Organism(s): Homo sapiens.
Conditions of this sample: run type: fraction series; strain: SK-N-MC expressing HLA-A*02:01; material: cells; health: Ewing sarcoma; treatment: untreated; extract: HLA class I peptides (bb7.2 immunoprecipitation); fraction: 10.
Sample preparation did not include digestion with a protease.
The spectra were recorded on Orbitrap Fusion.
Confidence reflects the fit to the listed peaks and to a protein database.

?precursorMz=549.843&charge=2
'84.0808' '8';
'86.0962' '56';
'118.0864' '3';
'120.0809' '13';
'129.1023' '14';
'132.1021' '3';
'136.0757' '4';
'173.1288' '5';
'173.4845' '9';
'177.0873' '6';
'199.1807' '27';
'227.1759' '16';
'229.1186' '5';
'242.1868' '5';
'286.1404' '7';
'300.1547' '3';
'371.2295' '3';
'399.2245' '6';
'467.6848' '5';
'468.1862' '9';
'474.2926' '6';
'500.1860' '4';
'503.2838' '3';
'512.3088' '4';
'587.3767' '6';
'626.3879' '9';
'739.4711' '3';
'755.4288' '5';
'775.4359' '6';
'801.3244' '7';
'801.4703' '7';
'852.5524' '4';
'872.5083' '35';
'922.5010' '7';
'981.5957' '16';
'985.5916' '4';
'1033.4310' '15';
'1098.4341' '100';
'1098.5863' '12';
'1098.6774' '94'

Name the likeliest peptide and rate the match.
ILADVLKVEV
P(correct): 0.99
Other candidates: n/a

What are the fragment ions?
y1 (118.0864), y4 (474.2926), y5 (587.3767), y7 (801.4703), y8 (872.5083), y9 (985.5916), b2 (227.1759), b5 (512.3088), b8 (852.5524), b9 (981.5957), y2-H2O (229.1186), a2 (199.1807), prec (1098.6774), internal ADV (286.1404), internal LAD (300.1547), internal LADV (399.2245), K-NH3 immonium (84.0808), L/I immonium (86.0962)

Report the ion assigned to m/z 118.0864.
At m/z 118.0864: y1, corresponding to the last residue (V), charge 1+.